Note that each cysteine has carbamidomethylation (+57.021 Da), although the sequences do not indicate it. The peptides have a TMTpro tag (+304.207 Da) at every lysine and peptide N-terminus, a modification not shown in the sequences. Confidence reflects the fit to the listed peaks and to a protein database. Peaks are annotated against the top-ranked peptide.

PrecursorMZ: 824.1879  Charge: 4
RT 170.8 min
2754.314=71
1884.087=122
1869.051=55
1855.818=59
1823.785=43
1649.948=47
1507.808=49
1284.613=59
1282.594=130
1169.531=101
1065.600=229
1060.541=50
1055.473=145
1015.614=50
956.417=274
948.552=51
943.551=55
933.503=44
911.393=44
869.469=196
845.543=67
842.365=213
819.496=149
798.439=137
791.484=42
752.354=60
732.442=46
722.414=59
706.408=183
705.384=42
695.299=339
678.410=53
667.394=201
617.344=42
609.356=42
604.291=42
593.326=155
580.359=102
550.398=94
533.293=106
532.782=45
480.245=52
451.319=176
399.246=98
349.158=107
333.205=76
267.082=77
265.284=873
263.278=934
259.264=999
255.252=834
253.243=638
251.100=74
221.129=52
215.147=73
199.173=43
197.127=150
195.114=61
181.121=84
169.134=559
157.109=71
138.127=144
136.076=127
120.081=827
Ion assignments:
- 451.319: y1
- 580.359: y2
- 667.394: y3
- 798.439: y4
- 869.469: y5
- 1065.600: y7
- 533.293: y7++
- 1884.087: y15
- 695.299: b3
- 842.365: b4
- 956.417: b5
- 1055.473: b6
- 1169.531: b7
- 1282.594: b8
- 480.245: internal PPVGE
- 593.326: internal PPVGEL
- 609.356: internal PVGELL
- 120.081: imm F
Candidates:
1) DDCFNVNIQPPVGELLLPVAMSEK (99%)
Theoretical neutral mass: 3292.7333 Da | Precursor error: -3.3 ppm | Explained intensity: 32% | Bonds covered: 13 of 23 | Source protein: AP-3 complex subunit beta (Ap3b1, G3H316) | Residues: 965-988 | Taxon: Cricetulus griseus | Neutral mass: 3292.722 Da | Stretches of unproven order: D1-C3, P10-L17, P18-V19

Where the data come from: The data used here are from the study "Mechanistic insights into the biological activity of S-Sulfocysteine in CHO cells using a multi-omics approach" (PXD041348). organism=Cricetulus griseus. Sample details: run type: fraction series; strain: CHO-K1 GS; material: cells; extract: tryptic peptides, high pH reversed-phase fraction; fraction: fraction 3. Protease used: trypsin. Recorded on timsTOF Pro.